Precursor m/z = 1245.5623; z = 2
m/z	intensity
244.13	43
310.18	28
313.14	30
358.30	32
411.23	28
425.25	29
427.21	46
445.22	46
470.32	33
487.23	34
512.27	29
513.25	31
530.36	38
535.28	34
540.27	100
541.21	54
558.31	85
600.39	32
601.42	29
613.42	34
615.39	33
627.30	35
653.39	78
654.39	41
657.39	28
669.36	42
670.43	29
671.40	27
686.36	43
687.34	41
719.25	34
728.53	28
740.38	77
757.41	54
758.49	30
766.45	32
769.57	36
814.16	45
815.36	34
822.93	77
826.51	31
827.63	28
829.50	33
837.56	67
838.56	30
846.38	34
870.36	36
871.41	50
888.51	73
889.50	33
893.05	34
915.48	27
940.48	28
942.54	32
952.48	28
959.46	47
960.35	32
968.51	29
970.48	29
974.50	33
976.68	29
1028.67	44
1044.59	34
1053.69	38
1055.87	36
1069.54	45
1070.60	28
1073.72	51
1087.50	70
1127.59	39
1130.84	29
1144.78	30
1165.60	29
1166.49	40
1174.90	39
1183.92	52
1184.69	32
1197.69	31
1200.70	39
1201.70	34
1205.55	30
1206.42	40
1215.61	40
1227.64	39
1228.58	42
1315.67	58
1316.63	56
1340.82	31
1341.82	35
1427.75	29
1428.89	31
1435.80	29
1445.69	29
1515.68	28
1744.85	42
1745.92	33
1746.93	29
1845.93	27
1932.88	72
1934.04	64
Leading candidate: ENSNISTGGDSIDFTDAIIDDYK
Estimated probability: 99%
Alternatives: nothing close
Chemical formula: C105H160N26O44 | Calculated mass: 2489.1082 Da | Precursor error: +0.8 ppm | Bonds covered: 17 of 22 | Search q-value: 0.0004 | Measured neutral mass: 2489.110 Da | Stretches of unproven order: E1-N2, S3-N4, G8-D10, Y22-K23
Ions assigned: 244.13 b2 | 310.18 y2 | 313.14 b3-H2O | 425.25 y3 | 427.21 b4-H2O | 445.22 b4 | 540.27 y4 | 558.31 b5 | 627.30 b6-H2O | 653.39 y5 | 654.39 y5 iso1 | 766.45 y6 | 837.56 y7 | 838.56 y7 iso1 | 952.48 y8 | 1053.69 y9 | 1200.70 y10 | 1201.70 y10 iso1 | 1315.67 y11 | 1316.63 y11 iso1 | 1428.89 y12 | 1515.68 y13 | 1744.85 y16 | 1745.92 y16 iso1 | 1845.93 y17 | 1932.88 y18 | 1934.04 y18 iso1

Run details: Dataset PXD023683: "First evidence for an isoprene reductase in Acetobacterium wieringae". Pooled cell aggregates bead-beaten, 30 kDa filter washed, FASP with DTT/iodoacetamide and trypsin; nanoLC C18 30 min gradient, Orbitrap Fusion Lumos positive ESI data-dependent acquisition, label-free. Sample details: organism: enrichment culture (Acetobacterium wieringae and Comamonas sp.); material: cells; medium: H2/bicarbonate minimal medium; treatment: no isoprene; time: 10 days. Digestion protease: trypsin. Instrument and fragmentation method: Orbitrap Fusion Lumos, HCD. Fragment masses are of low resolution, good to about 0.5 m/z.